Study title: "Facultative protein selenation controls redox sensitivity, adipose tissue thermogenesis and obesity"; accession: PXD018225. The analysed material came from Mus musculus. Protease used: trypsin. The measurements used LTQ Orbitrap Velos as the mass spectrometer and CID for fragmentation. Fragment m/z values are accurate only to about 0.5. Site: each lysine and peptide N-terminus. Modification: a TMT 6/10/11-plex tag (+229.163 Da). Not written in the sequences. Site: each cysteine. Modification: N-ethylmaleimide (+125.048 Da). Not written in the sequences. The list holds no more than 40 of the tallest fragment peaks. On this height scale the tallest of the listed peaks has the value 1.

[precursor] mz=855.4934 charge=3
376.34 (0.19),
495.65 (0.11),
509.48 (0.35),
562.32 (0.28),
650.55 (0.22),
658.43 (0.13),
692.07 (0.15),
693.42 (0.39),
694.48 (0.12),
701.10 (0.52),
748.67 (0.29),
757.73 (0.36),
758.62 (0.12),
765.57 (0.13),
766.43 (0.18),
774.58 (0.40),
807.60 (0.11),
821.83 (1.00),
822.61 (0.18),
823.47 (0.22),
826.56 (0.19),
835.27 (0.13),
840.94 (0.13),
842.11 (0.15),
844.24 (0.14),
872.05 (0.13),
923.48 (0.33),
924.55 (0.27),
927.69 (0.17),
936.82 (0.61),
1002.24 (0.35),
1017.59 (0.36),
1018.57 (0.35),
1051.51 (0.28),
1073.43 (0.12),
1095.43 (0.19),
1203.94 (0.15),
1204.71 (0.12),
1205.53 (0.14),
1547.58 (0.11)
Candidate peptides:
- AKPVYPGQTLQTEMWK	99%
Mods: only the fixed ones
Elemental formula: C110[13C]12H193N24[15N]3O30S
Monoisotopic mass: 2563.4441 Da
Precursor error: +5.6 ppm
Backbone bonds with an ion: 10 of 15
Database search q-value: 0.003
From protein: Peroxisomal multifunctional enzyme type 2 (Hsd17b4, P51660)
Position in protein: 563-578
Organism: Mus musculus
Observed mass: 2563.458 Da
Peptide ends: one end was not made by the enzyme
Residues the ladder does not order: A1-K2, P3-Y5, P6-Q8
Peak identities:
  376.34 y1
  509.48 b5^2
  562.32 y2
  650.55 b8^2
  658.43 b2
  692.07 b9-H2O^2
  693.42 y3
  694.48 y3 iso1
  701.10 b9^2
  748.67 b10-H2O^2
  757.73 b10^2
  765.57 y11-H2O^2
  774.58 y11^2
  821.83 b11^2
  826.56 a4
  872.05 b12^2
  923.48 y5
  927.69 b13-H2O^2
  936.82 b13^2
  1002.24 b14^2
  1017.59 b5
  1051.51 y6
  1095.43 b15^2